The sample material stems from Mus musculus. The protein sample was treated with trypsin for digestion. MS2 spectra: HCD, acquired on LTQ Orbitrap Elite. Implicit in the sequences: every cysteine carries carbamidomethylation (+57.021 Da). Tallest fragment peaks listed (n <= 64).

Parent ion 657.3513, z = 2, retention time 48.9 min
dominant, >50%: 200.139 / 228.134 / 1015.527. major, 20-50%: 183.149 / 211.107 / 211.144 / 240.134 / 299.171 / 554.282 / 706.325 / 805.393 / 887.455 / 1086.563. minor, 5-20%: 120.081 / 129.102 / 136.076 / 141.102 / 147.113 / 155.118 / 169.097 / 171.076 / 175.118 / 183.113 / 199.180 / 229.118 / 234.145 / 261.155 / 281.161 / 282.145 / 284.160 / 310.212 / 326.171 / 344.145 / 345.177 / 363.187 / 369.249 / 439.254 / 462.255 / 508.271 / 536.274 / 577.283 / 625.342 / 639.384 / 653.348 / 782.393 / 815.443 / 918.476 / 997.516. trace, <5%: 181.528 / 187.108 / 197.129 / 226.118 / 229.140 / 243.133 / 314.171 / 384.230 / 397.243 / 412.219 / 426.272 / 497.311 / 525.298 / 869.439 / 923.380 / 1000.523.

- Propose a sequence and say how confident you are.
  1) NLAPLVEDVQ[Deamidated]SK, probability 0.99

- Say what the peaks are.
  y9+ at 1015.527 | b2+ at 228.134 | a2+ at 200.139 | b3+ at 299.171 | y7+ at 805.393 | b2-NH3+ at 211.107 | PL internal at 211.144 | PLVED internal at 554.282 | y10+ at 1086.563 | PL-CO internal at 183.149 | y6+ at 706.325 | b3-NH3+ at 282.145 | y9++ at 508.271 | y4+ at 462.255 | y2+ at 234.145 | y8+ at 918.476 | y5+ at 577.283 | PLV internal at 310.212 | b3-H2O+ at 281.161 | PLVE internal at 439.254 | y1-H2O+ at 129.102 | VED internal at 344.145 | PLVEDV internal at 653.348 | AP-CO internal at 141.102 | AP internal at 169.097 | y3+ at 363.187 | VE internal at 229.118 | y1+ at 147.113 | y3-H2O+ at 345.177 | y9-H2O+ at 997.516 | b2+ iso1 at 229.140

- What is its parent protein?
  Apolipoprotein A-IV (Apoa4, P06728), residues 266 to 277.